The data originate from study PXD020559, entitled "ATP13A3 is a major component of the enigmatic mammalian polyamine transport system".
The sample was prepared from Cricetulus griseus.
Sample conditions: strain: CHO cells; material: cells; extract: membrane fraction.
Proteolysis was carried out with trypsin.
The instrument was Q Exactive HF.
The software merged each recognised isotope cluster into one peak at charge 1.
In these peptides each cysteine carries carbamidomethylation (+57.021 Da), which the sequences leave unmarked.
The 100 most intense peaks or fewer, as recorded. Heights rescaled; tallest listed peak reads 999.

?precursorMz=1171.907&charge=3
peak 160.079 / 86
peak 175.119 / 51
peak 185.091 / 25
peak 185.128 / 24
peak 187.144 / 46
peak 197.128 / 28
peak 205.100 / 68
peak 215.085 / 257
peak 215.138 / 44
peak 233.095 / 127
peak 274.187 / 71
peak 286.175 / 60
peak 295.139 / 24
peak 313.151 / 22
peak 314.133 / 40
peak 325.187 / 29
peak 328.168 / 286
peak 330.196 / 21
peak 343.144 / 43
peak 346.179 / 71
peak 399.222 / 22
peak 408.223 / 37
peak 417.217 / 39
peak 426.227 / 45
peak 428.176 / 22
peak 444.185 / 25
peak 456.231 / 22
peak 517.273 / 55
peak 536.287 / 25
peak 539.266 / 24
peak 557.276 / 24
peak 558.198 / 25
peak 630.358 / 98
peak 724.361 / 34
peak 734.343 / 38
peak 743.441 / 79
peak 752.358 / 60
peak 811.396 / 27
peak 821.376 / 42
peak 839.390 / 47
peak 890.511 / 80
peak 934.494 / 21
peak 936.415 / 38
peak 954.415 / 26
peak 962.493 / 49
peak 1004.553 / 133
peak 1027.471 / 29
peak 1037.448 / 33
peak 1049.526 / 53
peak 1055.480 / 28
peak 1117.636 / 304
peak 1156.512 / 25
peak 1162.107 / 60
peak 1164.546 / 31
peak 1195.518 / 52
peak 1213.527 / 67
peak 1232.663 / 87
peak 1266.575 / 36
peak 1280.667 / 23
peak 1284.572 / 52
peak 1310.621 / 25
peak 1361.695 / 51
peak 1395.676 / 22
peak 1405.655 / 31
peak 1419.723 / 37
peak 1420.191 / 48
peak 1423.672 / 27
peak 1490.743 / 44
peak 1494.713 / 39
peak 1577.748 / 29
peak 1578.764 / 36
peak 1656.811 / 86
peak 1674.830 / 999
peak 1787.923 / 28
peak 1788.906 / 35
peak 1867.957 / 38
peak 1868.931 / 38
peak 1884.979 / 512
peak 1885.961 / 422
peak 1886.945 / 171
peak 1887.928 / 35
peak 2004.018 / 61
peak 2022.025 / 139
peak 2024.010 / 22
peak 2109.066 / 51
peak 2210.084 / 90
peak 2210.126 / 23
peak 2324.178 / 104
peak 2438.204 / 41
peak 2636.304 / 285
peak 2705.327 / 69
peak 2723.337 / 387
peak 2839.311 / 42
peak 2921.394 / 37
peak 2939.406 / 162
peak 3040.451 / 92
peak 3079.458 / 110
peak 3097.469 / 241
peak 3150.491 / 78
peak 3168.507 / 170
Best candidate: MTIAGTTDSPTDITSHPIPSEEDINFILNEVR
How sure: almost certain
Modified residues: none
Molecular formula: C151H241N39O55S
Bond coverage: 26 of 31
From protein: Glycerol-3-phosphate dehydrogenase (Gpd2, G3HT22)
Measured neutral mass: 3512.699 Da
Order not shown by the fragments: M1-T2, T7-D8, P10-T11, P19-S20, N29-E30
Ions assigned:
175.119 → y1 +R
274.187 → y2 +V
517.273 → y4 +NE
630.358 → y5 +L
743.441 → y6 +I
890.511 → y7 +F
1004.553 → y8 +N
1117.636 → y9 +I
1232.663 → y10 +D
1361.695 → y11 +E
1490.743 → y12 +E
1674.830 → y14 +PS
1787.923 → y15 +I
1884.979 → y16 +P
2022.025 → y17 +H
2109.066 → y18 +S
2210.126 → y19 +T
1162.107 → y20^2+ +I
2438.204 → y21 +D
2636.304 → y23 +PT
2723.337 → y24 +S
2939.406 → y26 +TD
3040.451 → y27 +T
3097.469 → y28 +G
3168.507 → y29 +A
233.095 → b2 +MT
346.179 → b3 +I
417.217 → b4 +A
1405.655 → b14
1656.811 → y14-H2O
1867.957 → y16-NH3
2004.018 → y17-H2O
2705.327 → y24-H2O
2921.394 → y26-H2O
3079.458 → y28-H2O
3150.491 → y29-H2O
215.085 → b2-H2O
328.168 → b3-H2O
456.231 → b5-H2O
557.276 → b6-H2O
205.100 → a2
185.091 → internal SP
185.128 → internal IA
187.144 → internal TI-CO
197.128 → internal TI-H2O
215.138 → internal TI
286.175 → internal TIA
314.133 → internal PTD